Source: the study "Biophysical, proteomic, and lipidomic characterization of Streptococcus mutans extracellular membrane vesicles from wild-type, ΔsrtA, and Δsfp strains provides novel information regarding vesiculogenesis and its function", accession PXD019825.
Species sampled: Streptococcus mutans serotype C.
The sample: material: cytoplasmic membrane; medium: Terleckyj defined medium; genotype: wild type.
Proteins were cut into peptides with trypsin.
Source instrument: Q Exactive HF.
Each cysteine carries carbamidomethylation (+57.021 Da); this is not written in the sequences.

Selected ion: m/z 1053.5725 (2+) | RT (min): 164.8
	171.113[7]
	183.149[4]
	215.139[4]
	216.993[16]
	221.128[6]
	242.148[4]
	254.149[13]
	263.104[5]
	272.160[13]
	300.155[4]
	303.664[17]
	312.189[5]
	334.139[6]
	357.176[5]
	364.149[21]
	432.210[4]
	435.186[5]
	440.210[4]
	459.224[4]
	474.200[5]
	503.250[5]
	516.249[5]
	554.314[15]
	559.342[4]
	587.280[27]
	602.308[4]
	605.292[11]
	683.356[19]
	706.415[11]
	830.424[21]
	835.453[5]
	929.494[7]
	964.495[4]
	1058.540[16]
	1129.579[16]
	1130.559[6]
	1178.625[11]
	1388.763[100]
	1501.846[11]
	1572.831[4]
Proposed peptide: GITFDALPITLEEFVEAIK (99%)
Mods: none; Calculated mass: 2105.1296 Da; Mass error: +0.4 ppm; Matched intensity: 68%; Bond coverage: 9 of 18; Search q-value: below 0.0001; Organism: Streptococcus mutans
What each peak is: 171.11 -> b2, 215.14 -> int. IT, 254.15 -> b3-H2O, 263.10 -> int. FD, 272.16 -> b3, 300.16 -> int. DAL, 312.19 -> int. PIT, 334.14 -> int. FDA, 364.15 -> int. TFD, 435.19 -> int. TFDA, 516.25 -> b5-H2O, 554.31 -> int. PITLE, 559.34 -> y5, 587.28 -> b6-H2O, 605.29 -> b6, 683.36 -> int. PITLEE, 706.42 -> y6, 835.45 -> y7, 964.50 -> y8, 1178.63 -> y10, 1388.76 -> y12, 1501.85 -> y13